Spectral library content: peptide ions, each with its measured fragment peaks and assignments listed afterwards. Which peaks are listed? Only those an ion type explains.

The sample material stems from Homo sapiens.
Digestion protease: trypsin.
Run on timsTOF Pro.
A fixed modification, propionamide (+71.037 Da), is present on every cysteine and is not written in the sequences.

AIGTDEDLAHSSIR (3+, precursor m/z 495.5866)
670.365=100.0 = y6 | 599.326=86.2 = y5 |
783.442=59.8 = y7 | 898.475=51.1 = y8 |
462.269=49.7 = y4 | 1142.544=38.9 = y10 |
650.813=36.8 = y12++ | 1282.605=31.2 = y12-H2O |
582.305=27.4 = y5-NH3 | 360.105=15.6 = int(DED) |
375.236=15.5 = y3 | 652.353=14.8 = y6-H2O |
514.257=11.2 = y9++ | 1027.508=9.5 = y9
Probability: 99%

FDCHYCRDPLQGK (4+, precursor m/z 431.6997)
1287.620=100.0 = y10 | 657.366=95.1 = y6 |
576.286=69.8 = y9++ iso1 | 427.142=67.2 = int(DCH) |
575.787=67.2 = y9++ | 525.310=63.6 = y5-NH3 |
542.331=60.6 = y5 | 445.272=59.3 = y4 |
640.260=51.4 = b9++ | 487.900=47.3 = y11+++ |
583.220=39.8 = b8-NH3++ | 590.201=38.8 = int(DCHY)
Probability: 98%

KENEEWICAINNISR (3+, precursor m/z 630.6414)
603.323=100.0 = y5 | 716.403=71.3 = y6 |
929.437=64.1 = b7 | 961.481=57.9 = y8 |
816.353=55.8 = b6 | 787.446=48.4 = y7 |
1174.520=20.1 = b9 | 489.281=11.1 = y4 |
350.192=10.9 = y6-NH3++ | 1103.472=10.2 = b8 |
1515.681=9.9 = b12
Probability: 99%

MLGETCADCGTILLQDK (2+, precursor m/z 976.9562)
1952.912=100.0 = parent | 503.280=23.2 = y4 |
1421.681=22.1 = y12 | 1247.627=21.2 = y11 |
616.366=20.9 = y5 | 887.520=17.9 = y8 |
390.200=14.9 = y3 | 1708.785=13.5 = y15 |
1061.565=11.4 = y9 | 1206.460=9.1 = b11-H2O |
514.237=8.7 = b5-H2O | 688.280=8.3 = b6-H2O |
403.200=8.1 = a4 | 431.198=7.9 = b4 |
777.332=7.7 = b7 | 262.143=7.1 = y2 |
729.452=6.8 = y6 | 1821.864=6.3 = y16 |
532.241=6.2 = b5 | 1522.735=5.4 = y13 |
892.352=4.7 = b8 | 1176.588=3.6 = y10 |
1337.550=3.3 = b12 | 302.151=3.1 = b3 |
1066.400=3.1 = b9 | 1450.641=3.0 = b13 |
599.337=2.9 = y5-NH3
Probability: 99%